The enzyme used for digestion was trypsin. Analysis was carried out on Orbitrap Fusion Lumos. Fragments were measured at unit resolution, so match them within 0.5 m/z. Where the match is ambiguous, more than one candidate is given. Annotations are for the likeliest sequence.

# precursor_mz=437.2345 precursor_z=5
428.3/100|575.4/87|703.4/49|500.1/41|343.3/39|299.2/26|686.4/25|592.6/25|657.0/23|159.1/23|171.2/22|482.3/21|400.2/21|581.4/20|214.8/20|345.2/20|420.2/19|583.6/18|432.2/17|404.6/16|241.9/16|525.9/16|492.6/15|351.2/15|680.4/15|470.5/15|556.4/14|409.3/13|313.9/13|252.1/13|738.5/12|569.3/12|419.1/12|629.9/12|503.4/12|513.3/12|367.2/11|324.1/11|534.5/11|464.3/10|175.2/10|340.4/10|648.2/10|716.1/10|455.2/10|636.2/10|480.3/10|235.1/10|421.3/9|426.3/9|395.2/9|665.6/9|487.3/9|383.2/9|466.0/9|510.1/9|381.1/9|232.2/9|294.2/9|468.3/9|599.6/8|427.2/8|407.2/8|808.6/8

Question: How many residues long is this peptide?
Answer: 19 amino acid residues.

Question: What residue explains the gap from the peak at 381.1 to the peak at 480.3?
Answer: The spacing comes out at 99.2. That corresponds to valine (V), residue mass 99.1.

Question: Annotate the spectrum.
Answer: y1 (175.2), y3 (345.2), y4 (482.3), y5 (581.4), y6 (680.4), y7 (808.6), y10 2+ (592.6), y11 2+ (657.0), y12 2+ (738.5), b3 (324.1), b4 (381.1), b5 (480.3), b9 2+ (500.1), y4-H2O (464.3), a2 (159.1)

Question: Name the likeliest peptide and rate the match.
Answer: SVHGVKVYEDEMKVVHAVR
Confidence in the match: 99%
Other contenders: n/a

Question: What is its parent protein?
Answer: Paralemmin-1 (PALM, A0A6J0SK35), residues 189 to 207.